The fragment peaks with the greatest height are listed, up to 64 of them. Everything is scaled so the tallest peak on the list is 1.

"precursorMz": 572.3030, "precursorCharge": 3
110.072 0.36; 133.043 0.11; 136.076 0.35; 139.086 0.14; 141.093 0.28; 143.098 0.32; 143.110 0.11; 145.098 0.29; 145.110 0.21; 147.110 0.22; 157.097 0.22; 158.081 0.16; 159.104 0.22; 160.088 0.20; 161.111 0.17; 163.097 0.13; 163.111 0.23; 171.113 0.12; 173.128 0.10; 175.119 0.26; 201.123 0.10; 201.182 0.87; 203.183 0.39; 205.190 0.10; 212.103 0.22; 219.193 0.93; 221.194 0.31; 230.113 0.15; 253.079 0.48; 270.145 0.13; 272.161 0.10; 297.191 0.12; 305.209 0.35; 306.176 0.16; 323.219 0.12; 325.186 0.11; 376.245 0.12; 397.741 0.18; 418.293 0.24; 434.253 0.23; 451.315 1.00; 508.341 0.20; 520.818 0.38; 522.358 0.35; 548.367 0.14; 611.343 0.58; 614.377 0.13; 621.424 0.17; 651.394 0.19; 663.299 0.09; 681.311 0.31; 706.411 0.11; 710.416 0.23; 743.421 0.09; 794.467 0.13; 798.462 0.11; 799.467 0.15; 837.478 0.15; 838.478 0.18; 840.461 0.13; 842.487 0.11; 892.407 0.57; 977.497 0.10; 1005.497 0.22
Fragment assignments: [(451.315, "y_1"), (611.343, "y_2"), (306.176, "y_2^2"), (710.416, "y_3"), (434.253, "b_1"), (681.311, "b_3"), (892.407, "b_6"), (1005.497, "b_7"), (663.299, "b_3-H2O"), (977.497, "a_7"), (212.103, "internal PGG"), (325.186, "internal PGGL"), (133.043, "C(cam) immonium"), (305.209, "intact tag")]
Ranking:
- (itraq8)-ESC(cam)PGGLVC(cam)K(itraq8) (0.99)
Modifications: an iTRAQ 8-plex tag on the N-terminus, carbamidomethylation on C3, carbamidomethylation on C9 and an iTRAQ 8-plex tag on K10
Mass error: -7.7 ppm
Matched intensity: 28%
Bonds covered: 6 of 9
From protein: Masquerade-like protein (C7M84_000416, A0A3R7N9H7)
Position in protein: 265-274
Taxon: Penaeus vannamei
Precursor neutral mass: 1713.887 Da
Residues whose order the peaks leave open: S2-C3, P4-G6

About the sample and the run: Organism(s): Penaeus vannamei. Experimental condition: material: hepatopancreas; treatment: white spot syndrome virus infection; time: 12 h post infection. The digestion used trypsin. The instrument was Q Exactive HF.